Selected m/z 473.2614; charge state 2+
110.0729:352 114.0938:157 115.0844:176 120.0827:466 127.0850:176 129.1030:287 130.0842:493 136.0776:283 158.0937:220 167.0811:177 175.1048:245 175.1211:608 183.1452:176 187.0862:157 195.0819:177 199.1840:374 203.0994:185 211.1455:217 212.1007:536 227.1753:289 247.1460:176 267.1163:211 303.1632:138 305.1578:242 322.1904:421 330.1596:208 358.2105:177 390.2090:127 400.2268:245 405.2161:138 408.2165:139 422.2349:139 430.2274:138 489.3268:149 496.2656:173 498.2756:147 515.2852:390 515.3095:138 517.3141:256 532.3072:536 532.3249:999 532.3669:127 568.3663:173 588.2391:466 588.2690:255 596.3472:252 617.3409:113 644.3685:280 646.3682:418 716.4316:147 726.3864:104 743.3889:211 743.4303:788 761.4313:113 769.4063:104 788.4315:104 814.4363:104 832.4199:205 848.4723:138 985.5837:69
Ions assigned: y1 = 175.1211; y2 = 322.1904; y4 = 532.3249; y5 = 646.3682; y6 = 743.4303; b2 = 203.0994; y1-17 = 158.0937; y2-17 = 305.1578; y4-17 = 515.3095; y6-17 = 726.3864; a2 = 175.1048; F immonium = 120.0827
Possible sequences:
* TTPNPLFR 95%
PTMs: none
Formula: C43H68N12O12
Cleavages seen: 5 of 7
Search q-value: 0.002
Source protein: Dynein axonemal heavy chain 2 (Dnah2, P0C6F1)
Position in protein: 892-899
Residues whose order the peaks leave open: P5-L6

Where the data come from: The origin of the sample is Mus musculus. Conditions of this sample: material: testis; genotype: PRSS37-EGFP knock-in heterozygous; extract: anti-GFP immunoprecipitation. Proteins were cut into peptides with trypsin. For these measurements the instrument was TripleTOF 5600.